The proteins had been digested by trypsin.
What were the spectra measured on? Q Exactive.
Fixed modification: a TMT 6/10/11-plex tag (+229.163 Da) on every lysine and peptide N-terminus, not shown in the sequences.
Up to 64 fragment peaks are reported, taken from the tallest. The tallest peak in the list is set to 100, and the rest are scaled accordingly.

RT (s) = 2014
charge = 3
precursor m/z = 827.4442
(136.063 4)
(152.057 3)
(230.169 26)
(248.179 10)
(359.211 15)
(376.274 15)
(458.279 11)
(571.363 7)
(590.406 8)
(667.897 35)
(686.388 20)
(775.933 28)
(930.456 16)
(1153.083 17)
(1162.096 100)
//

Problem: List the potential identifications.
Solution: EVLDEDTDEEKETLK
Estimated probability: 0.99

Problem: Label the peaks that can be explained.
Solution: 667.90 is y7 2+, 775.93 is y9 2+, 230.17 is whole tag, 686.39 is b4, 930.46 is b6, 376.27 is y1, 359.21 is b1, 458.28 is b2, 590.41 is y3, 571.36 is b3

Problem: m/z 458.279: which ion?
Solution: m/z 458.279 is identified as b2, representing the first 2 residues (EV), charge 1+.

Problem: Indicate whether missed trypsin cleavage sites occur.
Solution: 1, after K11.